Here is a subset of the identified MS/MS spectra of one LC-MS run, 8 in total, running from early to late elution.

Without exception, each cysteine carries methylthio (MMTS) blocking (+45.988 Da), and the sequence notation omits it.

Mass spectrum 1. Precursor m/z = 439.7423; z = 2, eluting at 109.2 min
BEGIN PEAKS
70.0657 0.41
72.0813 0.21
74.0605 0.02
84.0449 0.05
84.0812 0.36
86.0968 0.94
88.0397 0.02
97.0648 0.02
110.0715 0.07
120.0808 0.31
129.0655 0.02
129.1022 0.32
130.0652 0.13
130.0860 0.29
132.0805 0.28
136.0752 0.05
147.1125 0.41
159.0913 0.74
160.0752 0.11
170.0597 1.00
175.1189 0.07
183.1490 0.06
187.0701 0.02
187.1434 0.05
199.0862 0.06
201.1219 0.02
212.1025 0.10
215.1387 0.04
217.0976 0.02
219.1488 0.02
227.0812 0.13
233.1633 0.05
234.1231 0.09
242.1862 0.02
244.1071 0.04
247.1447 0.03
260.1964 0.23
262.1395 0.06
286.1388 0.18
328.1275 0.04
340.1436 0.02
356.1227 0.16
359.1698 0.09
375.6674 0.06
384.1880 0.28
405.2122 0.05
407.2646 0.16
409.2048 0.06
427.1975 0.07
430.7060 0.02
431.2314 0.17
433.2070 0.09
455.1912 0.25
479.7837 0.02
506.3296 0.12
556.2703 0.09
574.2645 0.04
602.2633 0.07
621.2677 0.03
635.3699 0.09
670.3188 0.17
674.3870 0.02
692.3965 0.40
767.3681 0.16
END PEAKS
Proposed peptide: WGEVFLK
How sure: secure
Modified residues: none
Share of listed intensity explained: 53%
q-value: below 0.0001
Ions assigned:
BEGIN PEAKS
70.0657 0.41 [?]
72.0813 0.21 [immonium V]
74.0605 0.02 [?]
84.0449 0.05 [immonium E-H2O]
84.0812 0.36 [immonium K-NH3]
86.0968 0.94 [immonium L/I]
88.0397 0.02 [?]
97.0648 0.02 [?]
110.0715 0.07 [?]
120.0808 0.31 [immonium F]
129.0655 0.02 [?]
129.1022 0.32 [y1-H2O]
130.0652 0.13 [?]
130.0860 0.29 [y1-NH3]
132.0805 0.28 [?]
136.0752 0.05 [?]
147.1125 0.41 [y1]
159.0913 0.74 [immonium W]
160.0752 0.11 [?]
170.0597 1.00 [?]
175.1189 0.07 [?]
183.1490 0.06 [?]
187.0701 0.02 [internal GE]
187.1434 0.05 [?]
199.0862 0.06 [?]
201.1219 0.02 [?]
212.1025 0.10 [?]
215.1387 0.04 [?]
217.0976 0.02 [?]
219.1488 0.02 [internal VF-CO]
227.0812 0.13 [?]
233.1633 0.05 [?]
234.1231 0.09 [?]
242.1862 0.02 [y2-H2O]
244.1071 0.04 [b2]
247.1447 0.03 [internal VF]
260.1964 0.23 [y2]
262.1395 0.06 [?]
286.1388 0.18 [internal GEV]
328.1275 0.04 [?]
340.1436 0.02 [?]
356.1227 0.16 [?]
359.1698 0.09 [?]
375.6674 0.06 [?]
384.1880 0.28 [?]
405.2122 0.05 [?]
407.2646 0.16 [y3]
409.2048 0.06 [?]
427.1975 0.07 [?]
430.7060 0.02 [?]
431.2314 0.17 [precursor-NH3(2+)]
433.2070 0.09 [internal GEVF]
455.1912 0.25 [?]
479.7837 0.02 [?]
506.3296 0.12 [y4]
556.2703 0.09 [?]
574.2645 0.04 [?]
602.2633 0.07 [?]
621.2677 0.03 [?]
635.3699 0.09 [y5]
670.3188 0.17 [?]
674.3870 0.02 [y6-H2O]
692.3965 0.40 [y6]
767.3681 0.16 [?]
END PEAKS

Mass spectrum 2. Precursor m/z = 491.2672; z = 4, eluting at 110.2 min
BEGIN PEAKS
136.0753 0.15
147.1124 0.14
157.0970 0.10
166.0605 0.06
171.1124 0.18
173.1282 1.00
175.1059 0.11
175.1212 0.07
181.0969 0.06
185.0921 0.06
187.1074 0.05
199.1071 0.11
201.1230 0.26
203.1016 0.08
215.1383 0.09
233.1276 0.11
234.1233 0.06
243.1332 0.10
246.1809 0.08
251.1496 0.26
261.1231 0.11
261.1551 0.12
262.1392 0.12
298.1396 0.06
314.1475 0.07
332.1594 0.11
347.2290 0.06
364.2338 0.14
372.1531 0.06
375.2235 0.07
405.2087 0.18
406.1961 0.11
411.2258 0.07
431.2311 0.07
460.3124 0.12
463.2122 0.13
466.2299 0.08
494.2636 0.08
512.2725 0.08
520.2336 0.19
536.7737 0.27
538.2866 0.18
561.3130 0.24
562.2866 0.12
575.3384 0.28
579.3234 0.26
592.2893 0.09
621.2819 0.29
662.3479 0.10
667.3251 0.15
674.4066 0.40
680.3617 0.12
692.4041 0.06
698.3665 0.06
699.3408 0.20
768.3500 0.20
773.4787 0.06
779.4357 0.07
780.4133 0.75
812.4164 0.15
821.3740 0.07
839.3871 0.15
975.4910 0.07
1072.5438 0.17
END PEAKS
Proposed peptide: IHLQSLPTPYLHVSDGGK
How sure: secure
Modified residues: none
Share of listed intensity explained: 26%
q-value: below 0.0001
Ions assigned:
BEGIN PEAKS
136.0753 0.15 [immonium Y]
147.1124 0.14 [y1]
157.0970 0.10 [?]
166.0605 0.06 [?]
171.1124 0.18 [?]
173.1282 1.00 [?]
175.1059 0.11 [?]
175.1212 0.07 [?]
181.0969 0.06 [?]
185.0921 0.06 [?]
187.1074 0.05 [y2-NH3]
199.1071 0.11 [?]
201.1230 0.26 [?]
203.1016 0.08 [?]
215.1383 0.09 [?]
233.1276 0.11 [?]
234.1233 0.06 [?]
243.1332 0.10 [?]
246.1809 0.08 [?]
251.1496 0.26 [b2]
261.1231 0.11 [?]
261.1551 0.12 [y3]
262.1392 0.12 [?]
298.1396 0.06 [?]
314.1475 0.07 [?]
332.1594 0.11 [?]
347.2290 0.06 [?]
364.2338 0.14 [b3]
372.1531 0.06 [?]
375.2235 0.07 [?]
405.2087 0.18 [?]
406.1961 0.11 [?]
411.2258 0.07 [?]
431.2311 0.07 [?]
460.3124 0.12 [?]
463.2122 0.13 [y5]
466.2299 0.08 [?]
494.2636 0.08 [?]
512.2725 0.08 [?]
520.2336 0.19 [?]
536.7737 0.27 [y10(2+)]
538.2866 0.18 [?]
561.3130 0.24 [b5-H2O]
562.2866 0.12 [y6]
575.3384 0.28 [?]
579.3234 0.26 [b5]
592.2893 0.09 [?]
621.2819 0.29 [?]
662.3479 0.10 [?]
667.3251 0.15 [?]
674.4066 0.40 [?]
680.3617 0.12 [?]
692.4041 0.06 [b6]
698.3665 0.06 [?]
699.3408 0.20 [y7]
768.3500 0.20 [?]
773.4787 0.06 [?]
779.4357 0.07 [?]
780.4133 0.75 [?]
812.4164 0.15 [y8]
821.3740 0.07 [?]
839.3871 0.15 [?]
975.4910 0.07 [y9]
1072.5438 0.17 [y10]
END PEAKS

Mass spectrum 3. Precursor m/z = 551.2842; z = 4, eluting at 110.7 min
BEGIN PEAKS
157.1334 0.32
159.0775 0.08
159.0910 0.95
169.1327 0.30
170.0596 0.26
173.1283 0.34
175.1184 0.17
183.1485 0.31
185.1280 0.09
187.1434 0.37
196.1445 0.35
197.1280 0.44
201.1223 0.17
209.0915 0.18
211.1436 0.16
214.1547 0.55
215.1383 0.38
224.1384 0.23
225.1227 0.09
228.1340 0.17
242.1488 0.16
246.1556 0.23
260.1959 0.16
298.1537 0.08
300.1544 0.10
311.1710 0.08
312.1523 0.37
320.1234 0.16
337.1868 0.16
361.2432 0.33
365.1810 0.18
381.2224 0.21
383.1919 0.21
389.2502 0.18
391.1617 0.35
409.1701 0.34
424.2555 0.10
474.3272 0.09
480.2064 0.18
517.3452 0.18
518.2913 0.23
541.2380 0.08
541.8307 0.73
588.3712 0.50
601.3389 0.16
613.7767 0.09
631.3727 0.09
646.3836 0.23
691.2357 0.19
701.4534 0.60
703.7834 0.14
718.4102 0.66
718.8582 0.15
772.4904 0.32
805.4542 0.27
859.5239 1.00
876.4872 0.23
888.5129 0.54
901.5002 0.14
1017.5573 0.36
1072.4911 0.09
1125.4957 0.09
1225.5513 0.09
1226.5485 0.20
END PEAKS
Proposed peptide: WKNEQEWAIEGISIENKK
How sure: probable
Modified residues: none
Share of listed intensity explained: 21%
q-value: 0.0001
Ions assigned:
BEGIN PEAKS
157.1334 0.32 [?]
159.0775 0.08 [?]
159.0910 0.95 [immonium W]
169.1327 0.30 [?]
170.0596 0.26 [?]
173.1283 0.34 [?]
175.1184 0.17 [?]
183.1485 0.31 [?]
185.1280 0.09 [?]
187.1434 0.37 [?]
196.1445 0.35 [?]
197.1280 0.44 [?]
201.1223 0.17 [?]
209.0915 0.18 [?]
211.1436 0.16 [?]
214.1547 0.55 [?]
215.1383 0.38 [?]
224.1384 0.23 [?]
225.1227 0.09 [?]
228.1340 0.17 [?]
242.1488 0.16 [?]
246.1556 0.23 [?]
260.1959 0.16 [?]
298.1537 0.08 [b2-NH3]
300.1544 0.10 [internal IEG]
311.1710 0.08 [?]
312.1523 0.37 [?]
320.1234 0.16 [?]
337.1868 0.16 [?]
361.2432 0.33 [?]
365.1810 0.18 [?]
381.2224 0.21 [?]
383.1919 0.21 [?]
389.2502 0.18 [y3]
391.1617 0.35 [?]
409.1701 0.34 [?]
424.2555 0.10 [?]
474.3272 0.09 [?]
480.2064 0.18 [?]
517.3452 0.18 [?]
518.2913 0.23 [y4]
541.2380 0.08 [b4-NH3]
541.8307 0.73 [?]
588.3712 0.50 [?]
601.3389 0.16 [y11(2+)]
613.7767 0.09 [?]
631.3727 0.09 [y5]
646.3836 0.23 [?]
691.2357 0.19 [?]
701.4534 0.60 [?]
703.7834 0.14 [?]
718.4102 0.66 [y6]
718.8582 0.15 [?]
772.4904 0.32 [?]
805.4542 0.27 [?]
859.5239 1.00 [?]
876.4872 0.23 [?]
888.5129 0.54 [y8]
901.5002 0.14 [?]
1017.5573 0.36 [y9]
1072.4911 0.09 [b8]
1125.4957 0.09 [?]
1225.5513 0.09 [?]
1226.5485 0.20 [?]
END PEAKS
Probably co-isolated: QLSALNITIK (2+), giving 242.15 = b2, 260.20 = y2, 361.24 = y3, 474.33 = y4, 588.37 = y5, 701.45 = y6, 772.49 = y7, 859.52 = y8

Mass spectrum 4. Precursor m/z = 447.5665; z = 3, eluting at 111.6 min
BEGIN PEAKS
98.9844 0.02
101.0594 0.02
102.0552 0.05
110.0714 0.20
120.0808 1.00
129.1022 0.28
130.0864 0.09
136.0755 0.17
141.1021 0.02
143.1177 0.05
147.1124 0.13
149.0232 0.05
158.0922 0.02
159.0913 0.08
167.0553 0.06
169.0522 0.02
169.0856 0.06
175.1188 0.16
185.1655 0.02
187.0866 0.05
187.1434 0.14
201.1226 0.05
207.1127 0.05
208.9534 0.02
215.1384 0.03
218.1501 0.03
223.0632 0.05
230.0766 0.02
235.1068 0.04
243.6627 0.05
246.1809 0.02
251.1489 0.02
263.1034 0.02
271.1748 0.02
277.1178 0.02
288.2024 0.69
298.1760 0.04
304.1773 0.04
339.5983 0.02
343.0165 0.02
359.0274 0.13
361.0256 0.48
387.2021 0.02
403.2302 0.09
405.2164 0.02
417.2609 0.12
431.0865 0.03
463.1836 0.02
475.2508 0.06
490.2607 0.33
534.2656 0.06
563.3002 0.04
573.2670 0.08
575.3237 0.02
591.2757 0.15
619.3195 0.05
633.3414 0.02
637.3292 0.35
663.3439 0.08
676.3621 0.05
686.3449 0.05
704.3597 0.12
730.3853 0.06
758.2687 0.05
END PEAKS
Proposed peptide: KFEEGIFSDLR
How sure: secure
Modified residues: none
Share of listed intensity explained: 53%
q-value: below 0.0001
Ions assigned:
BEGIN PEAKS
98.9844 0.02 [?]
101.0594 0.02 [?]
102.0552 0.05 [immonium E]
110.0714 0.20 [?]
120.0808 1.00 [immonium F]
129.1022 0.28 [?]
130.0864 0.09 [?]
136.0755 0.17 [?]
141.1021 0.02 [?]
143.1177 0.05 [?]
147.1124 0.13 [?]
149.0232 0.05 [?]
158.0922 0.02 [y1-NH3]
159.0913 0.08 [?]
167.0553 0.06 [?]
169.0522 0.02 [?]
169.0856 0.06 [?]
175.1188 0.16 [y1]
185.1655 0.02 [?]
187.0866 0.05 [?]
187.1434 0.14 [?]
201.1226 0.05 [?]
207.1127 0.05 [internal FS-CO]
208.9534 0.02 [?]
215.1384 0.03 [?]
218.1501 0.03 [?]
223.0632 0.05 [?]
230.0766 0.02 [?]
235.1068 0.04 [internal FS]
243.6627 0.05 [?]
246.1809 0.02 [?]
251.1489 0.02 [?]
263.1034 0.02 [?]
271.1748 0.02 [y2-NH3]
277.1178 0.02 [internal FE]
288.2024 0.69 [y2]
298.1760 0.04 [?]
304.1773 0.04 [?]
339.5983 0.02 [?]
343.0165 0.02 [?]
359.0274 0.13 [?]
361.0256 0.48 [?]
387.2021 0.02 [b3-H2O]
403.2302 0.09 [y3]
405.2164 0.02 [b3]
417.2609 0.12 [?]
431.0865 0.03 [?]
463.1836 0.02 [internal FEEG]
475.2508 0.06 [?]
490.2607 0.33 [y4]
534.2656 0.06 [?]
563.3002 0.04 [?]
573.2670 0.08 [b5-H2O]
575.3237 0.02 [?]
591.2757 0.15 [b5]
619.3195 0.05 [y5-H2O]
633.3414 0.02 [?]
637.3292 0.35 [y5]
663.3439 0.08 [?]
676.3621 0.05 [a6]
686.3449 0.05 [b6-H2O]
704.3597 0.12 [b6]
730.3853 0.06 [?]
758.2687 0.05 [?]
END PEAKS

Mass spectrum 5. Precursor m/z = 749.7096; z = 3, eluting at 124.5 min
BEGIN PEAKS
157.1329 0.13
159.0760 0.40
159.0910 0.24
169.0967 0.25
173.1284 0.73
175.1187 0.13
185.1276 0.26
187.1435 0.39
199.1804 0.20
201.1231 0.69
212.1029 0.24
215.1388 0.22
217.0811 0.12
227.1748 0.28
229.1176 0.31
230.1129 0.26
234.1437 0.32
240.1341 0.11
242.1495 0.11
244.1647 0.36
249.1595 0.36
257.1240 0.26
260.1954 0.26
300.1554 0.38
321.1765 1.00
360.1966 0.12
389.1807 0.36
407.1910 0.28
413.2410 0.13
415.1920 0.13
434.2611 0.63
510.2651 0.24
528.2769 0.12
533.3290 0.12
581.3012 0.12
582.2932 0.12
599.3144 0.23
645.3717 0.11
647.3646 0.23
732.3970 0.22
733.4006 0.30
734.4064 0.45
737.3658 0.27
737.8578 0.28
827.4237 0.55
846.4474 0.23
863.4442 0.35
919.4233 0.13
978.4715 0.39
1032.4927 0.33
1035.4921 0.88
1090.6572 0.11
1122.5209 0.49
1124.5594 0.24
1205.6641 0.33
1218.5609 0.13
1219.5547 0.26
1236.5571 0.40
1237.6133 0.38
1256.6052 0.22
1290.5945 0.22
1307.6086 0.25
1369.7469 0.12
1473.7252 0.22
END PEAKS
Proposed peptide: SAAGQLALDLANSGDESNVISSK
How sure: secure
Modified residues: none
Share of listed intensity explained: 60%
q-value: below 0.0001
Ions assigned:
BEGIN PEAKS
157.1329 0.13 [internal LA-CO]
159.0760 0.40 [b2]
159.0910 0.24 [?]
169.0967 0.25 [?]
173.1284 0.73 [internal IS-CO]
175.1187 0.13 [?]
185.1276 0.26 [internal LA]
187.1435 0.39 [?]
199.1804 0.20 [?]
201.1231 0.69 [internal IS]
212.1029 0.24 [b3-H2O]
215.1388 0.22 [?]
217.0811 0.12 [internal ES]
227.1748 0.28 [?]
229.1176 0.31 [internal LD]
230.1129 0.26 [b3]
234.1437 0.32 [y2]
240.1341 0.11 [?]
242.1495 0.11 [internal QL]
244.1647 0.36 [?]
249.1595 0.36 [?]
257.1240 0.26 [internal AGQ]
260.1954 0.26 [?]
300.1554 0.38 [internal ALD]
321.1765 1.00 [y3]
360.1966 0.12 [?]
389.1807 0.36 [?]
407.1910 0.28 [?]
413.2410 0.13 [internal LALD]
415.1920 0.13 [b5]
434.2611 0.63 [y4]
510.2651 0.24 [b6-H2O]
528.2769 0.12 [b6]
533.3290 0.12 [y5]
581.3012 0.12 [b7-H2O]
582.2932 0.12 [b7-NH3]
599.3144 0.23 [b7]
645.3717 0.11 [?]
647.3646 0.23 [y6]
732.3970 0.22 [?]
733.4006 0.30 [?]
734.4064 0.45 [y7]
737.3658 0.27 [?]
737.8578 0.28 [?]
827.4237 0.55 [b9]
846.4474 0.23 [?]
863.4442 0.35 [y8]
919.4233 0.13 [?]
978.4715 0.39 [y9]
1032.4927 0.33 [?]
1035.4921 0.88 [y10]
1090.6572 0.11 [?]
1122.5209 0.49 [y11]
1124.5594 0.24 [?]
1205.6641 0.33 [?]
1218.5609 0.13 [y12-H2O]
1219.5547 0.26 [?]
1236.5571 0.40 [y12]
1237.6133 0.38 [?]
1256.6052 0.22 [?]
1290.5945 0.22 [?]
1307.6086 0.25 [y13]
1369.7469 0.12 [?]
1473.7252 0.22 [?]
END PEAKS

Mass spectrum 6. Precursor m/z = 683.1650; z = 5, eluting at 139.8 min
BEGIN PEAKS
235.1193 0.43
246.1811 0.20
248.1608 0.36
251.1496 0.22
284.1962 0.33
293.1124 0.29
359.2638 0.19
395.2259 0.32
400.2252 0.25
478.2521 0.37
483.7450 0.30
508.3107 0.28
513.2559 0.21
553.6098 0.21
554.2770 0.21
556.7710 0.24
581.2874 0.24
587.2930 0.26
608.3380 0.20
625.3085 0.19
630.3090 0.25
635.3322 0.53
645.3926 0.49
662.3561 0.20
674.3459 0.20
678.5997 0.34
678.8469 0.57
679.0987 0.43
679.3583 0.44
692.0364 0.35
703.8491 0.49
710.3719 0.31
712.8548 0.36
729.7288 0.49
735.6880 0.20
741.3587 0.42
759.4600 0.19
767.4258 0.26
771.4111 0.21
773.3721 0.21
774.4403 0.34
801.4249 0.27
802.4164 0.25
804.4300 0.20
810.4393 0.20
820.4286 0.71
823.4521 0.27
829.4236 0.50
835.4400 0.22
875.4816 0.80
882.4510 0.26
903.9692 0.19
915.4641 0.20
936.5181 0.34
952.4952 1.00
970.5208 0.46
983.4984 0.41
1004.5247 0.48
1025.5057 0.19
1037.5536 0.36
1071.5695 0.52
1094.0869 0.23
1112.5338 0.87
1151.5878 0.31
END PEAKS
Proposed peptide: SPILHNTGYEILGLPHKFDKFETESAQLVK
How sure: secure
Modified residues: none
Share of listed intensity explained: 49%
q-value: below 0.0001
Ions assigned:
BEGIN PEAKS
235.1193 0.43 [internal PH]
246.1811 0.20 [y2]
248.1608 0.36 [?]
251.1496 0.22 [internal LH]
284.1962 0.33 [internal ILG]
293.1124 0.29 [internal YE]
359.2638 0.19 [y3]
395.2259 0.32 [?]
400.2252 0.25 [?]
478.2521 0.37 [?]
483.7450 0.30 [?]
508.3107 0.28 [?]
513.2559 0.21 [?]
553.6098 0.21 [?]
554.2770 0.21 [?]
556.7710 0.24 [b10(2+)]
581.2874 0.24 [?]
587.2930 0.26 [?]
608.3380 0.20 [?]
625.3085 0.19 [internal PHKFD]
630.3090 0.25 [?]
635.3322 0.53 [y16(3+)]
645.3926 0.49 [y6]
662.3561 0.20 [b6]
674.3459 0.20 [?]
678.5997 0.34 [?]
678.8469 0.57 [?]
679.0987 0.43 [?]
679.3583 0.44 [?]
692.0364 0.35 [y18(3+)]
703.8491 0.49 [?]
710.3719 0.31 [?]
712.8548 0.36 [?]
729.7288 0.49 [y19(3+)]
735.6880 0.20 [?]
741.3587 0.42 [?]
759.4600 0.19 [?]
767.4258 0.26 [y20(3+)]
771.4111 0.21 [?]
773.3721 0.21 [?]
774.4403 0.34 [y7]
801.4249 0.27 [?]
802.4164 0.25 [b8-H2O]
804.4300 0.20 [?]
810.4393 0.20 [y21(3+)]
820.4286 0.71 [b8]
823.4521 0.27 [?]
829.4236 0.50 [?]
835.4400 0.22 [y14(2+)]
875.4816 0.80 [y8]
882.4510 0.26 [?]
903.9692 0.19 [y15(2+)]
915.4641 0.20 [?]
936.5181 0.34 [?]
952.4952 1.00 [y16(2+)]
970.5208 0.46 [?]
983.4984 0.41 [b9]
1004.5247 0.48 [y9]
1025.5057 0.19 [?]
1037.5536 0.36 [y18(2+)]
1071.5695 0.52 [?]
1094.0869 0.23 [y19(2+)]
1112.5338 0.87 [b10]
1151.5878 0.31 [y10]
END PEAKS
Probably co-isolated: RGSVPANFHGNSLSPHTFISDLFTK (4+), giving 248.16 = y2, 395.23 = y3, 508.31 = y4, 710.37 = y6, 823.45 = y7, 970.52 = y8, 1071.57 = y9

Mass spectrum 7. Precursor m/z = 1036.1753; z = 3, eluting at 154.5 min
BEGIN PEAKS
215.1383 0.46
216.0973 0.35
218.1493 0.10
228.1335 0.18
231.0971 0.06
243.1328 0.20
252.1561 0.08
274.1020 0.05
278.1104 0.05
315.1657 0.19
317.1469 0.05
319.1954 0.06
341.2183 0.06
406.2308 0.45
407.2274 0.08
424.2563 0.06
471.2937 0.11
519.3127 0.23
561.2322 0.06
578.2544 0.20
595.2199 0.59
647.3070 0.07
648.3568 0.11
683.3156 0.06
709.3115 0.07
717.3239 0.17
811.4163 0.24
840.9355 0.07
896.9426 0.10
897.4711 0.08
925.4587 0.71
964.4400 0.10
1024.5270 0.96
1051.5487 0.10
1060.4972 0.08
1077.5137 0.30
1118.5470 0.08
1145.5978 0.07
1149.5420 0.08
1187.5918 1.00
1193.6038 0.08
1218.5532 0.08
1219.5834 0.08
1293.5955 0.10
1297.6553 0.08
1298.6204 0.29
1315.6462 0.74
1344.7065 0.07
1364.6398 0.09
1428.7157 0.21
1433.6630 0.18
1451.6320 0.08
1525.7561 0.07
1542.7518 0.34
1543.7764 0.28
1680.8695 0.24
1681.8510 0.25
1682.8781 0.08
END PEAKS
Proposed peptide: SQTNFKEEITDASLNLQYVNYEISTAK
How sure: secure
Modified residues: none
Share of listed intensity explained: 75%
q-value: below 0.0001
Ions assigned:
BEGIN PEAKS
215.1383 0.46 [internal IT]
216.0973 0.35 [b2]
218.1493 0.10 [y2]
228.1335 0.18 [internal LN]
231.0971 0.06 [?]
243.1328 0.20 [internal EI]
252.1561 0.08 [?]
274.1020 0.05 [internal DAS]
278.1104 0.05 [internal NY]
315.1657 0.19 [internal SLN]
317.1469 0.05 [b3]
319.1954 0.06 [y3]
341.2183 0.06 [internal LNL]
406.2308 0.45 [y4]
407.2274 0.08 [?]
424.2563 0.06 [?]
471.2937 0.11 [?]
519.3127 0.23 [y5]
561.2322 0.06 [b5-NH3]
578.2544 0.20 [b5]
595.2199 0.59 [?]
647.3070 0.07 [b11(2+)]
648.3568 0.11 [y6]
683.3156 0.06 [?]
709.3115 0.07 [?]
717.3239 0.17 [b13-H2O(2+)]
811.4163 0.24 [y7]
840.9355 0.07 [?]
896.9426 0.10 [?]
897.4711 0.08 [?]
925.4587 0.71 [y8]
964.4400 0.10 [b8]
1024.5270 0.96 [y9]
1051.5487 0.10 [?]
1060.4972 0.08 [b9-NH3]
1077.5137 0.30 [b9]
1118.5470 0.08 [?]
1145.5978 0.07 [?]
1149.5420 0.08 [?]
1187.5918 1.00 [y10]
1193.6038 0.08 [?]
1218.5532 0.08 [?]
1219.5834 0.08 [?]
1293.5955 0.10 [b11]
1297.6553 0.08 [y11-H2O]
1298.6204 0.29 [y11-NH3]
1315.6462 0.74 [y11]
1344.7065 0.07 [?]
1364.6398 0.09 [b12]
1428.7157 0.21 [y12]
1433.6630 0.18 [b13-H2O]
1451.6320 0.08 [?]
1525.7561 0.07 [y13-NH3]
1542.7518 0.34 [y13]
1543.7764 0.28 [?]
1680.8695 0.24 [?]
1681.8510 0.25 [?]
1682.8781 0.08 [?]
END PEAKS

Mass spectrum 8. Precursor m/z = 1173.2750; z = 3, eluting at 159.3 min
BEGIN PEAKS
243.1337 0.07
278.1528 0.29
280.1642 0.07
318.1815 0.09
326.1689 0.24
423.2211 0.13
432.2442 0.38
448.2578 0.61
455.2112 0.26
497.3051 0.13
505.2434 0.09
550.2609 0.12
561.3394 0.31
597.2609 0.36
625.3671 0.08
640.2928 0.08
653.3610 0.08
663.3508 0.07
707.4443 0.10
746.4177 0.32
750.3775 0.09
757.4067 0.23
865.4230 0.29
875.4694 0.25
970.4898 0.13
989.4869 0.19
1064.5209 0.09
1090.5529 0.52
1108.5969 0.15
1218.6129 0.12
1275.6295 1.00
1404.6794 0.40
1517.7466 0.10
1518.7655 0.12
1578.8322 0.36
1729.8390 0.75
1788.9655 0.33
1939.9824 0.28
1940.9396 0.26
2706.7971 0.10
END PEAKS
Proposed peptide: GFLSYLSWQKPVTAPLPDIEGQTNEGQIGLMK
How sure: probable
Modified residues: none
Share of listed intensity explained: 76%
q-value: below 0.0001
Ions assigned:
BEGIN PEAKS
243.1337 0.07 [internal IE]
278.1528 0.29 [y2]
280.1642 0.07 [?]
318.1815 0.09 [b3]
326.1689 0.24 [internal LPD]
423.2211 0.13 [internal PLPD]
432.2442 0.38 [?]
448.2578 0.61 [y4]
455.2112 0.26 [internal PDIE]
497.3051 0.13 [?]
505.2434 0.09 [?]
550.2609 0.12 [b5-H2O]
561.3394 0.31 [y5]
597.2609 0.36 [?]
625.3671 0.08 [?]
640.2928 0.08 [internal PDIEGQ]
653.3610 0.08 [?]
663.3508 0.07 [b6-H2O]
707.4443 0.10 [?]
746.4177 0.32 [y7]
750.3775 0.09 [b7-H2O]
757.4067 0.23 [?]
865.4230 0.29 [y16(2+)]
875.4694 0.25 [y8]
970.4898 0.13 [y18(2+)]
989.4869 0.19 [?]
1064.5209 0.09 [b9-H2O]
1090.5529 0.52 [y10]
1108.5969 0.15 [?]
1218.6129 0.12 [y11]
1275.6295 1.00 [y12]
1404.6794 0.40 [y13]
1517.7466 0.10 [y14]
1518.7655 0.12 [?]
1578.8322 0.36 [b14]
1729.8390 0.75 [y16]
1788.9655 0.33 [b16]
1939.9824 0.28 [y18]
1940.9396 0.26 [?]
2706.7971 0.10 [?]
END PEAKS

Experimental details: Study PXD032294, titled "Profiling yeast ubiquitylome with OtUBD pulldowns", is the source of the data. Sample species: Saccharomyces cerevisiae. Sample details: material: whole cell lysate, affinity pulldown eluate; medium: YPD; time: mid-exponential phase. The digesting enzyme was trypsin. Instrument = Q Exactive.